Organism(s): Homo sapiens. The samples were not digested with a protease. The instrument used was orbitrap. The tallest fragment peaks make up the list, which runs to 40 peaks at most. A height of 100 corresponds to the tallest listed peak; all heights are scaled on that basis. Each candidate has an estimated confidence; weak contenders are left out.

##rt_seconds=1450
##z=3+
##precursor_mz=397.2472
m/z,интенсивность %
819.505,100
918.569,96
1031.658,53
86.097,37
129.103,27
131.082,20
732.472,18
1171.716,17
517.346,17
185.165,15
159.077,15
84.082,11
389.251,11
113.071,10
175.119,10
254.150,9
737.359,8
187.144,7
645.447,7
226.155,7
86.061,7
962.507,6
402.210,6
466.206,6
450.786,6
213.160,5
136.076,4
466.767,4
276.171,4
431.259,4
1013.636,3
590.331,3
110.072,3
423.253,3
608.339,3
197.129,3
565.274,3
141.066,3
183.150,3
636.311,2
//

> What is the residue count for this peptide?
11 amino acid residues.

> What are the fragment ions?
| m/z | ion |
|---|---|
| 175.119 | y1 +R |
| 276.171 | y2 +T |
| 389.251 | y3 +I |
| 517.346 | y4 +K |
| 645.447 | y5 +K |
| 732.472 | y6 +S |
| 819.505 | y7 +S |
| 918.569 | y8 +V |
| 1031.658 | y9 +I |
| 159.077 | b2 +GT |
| 450.786 | y8-18^2 |
| 141.066 | b2-18 |
| 254.150 | b3-18 |
| 131.082 | a2 |
| 185.165 | IV-28 internal |
| 213.160 | IV internal |
| 431.259 | SSKK internal |
| 84.082 | immonium K-17 |
| 86.097 | immonium L/I |

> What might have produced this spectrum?
GTIVSSKKITR
Reliability: 99%
Also possible: none in contention
Probable co-eluting peptide: KVPKTAENFR/3 at m/z 397.23, with y4 565.274, y5 636.311, y6 737.359, y8 962.507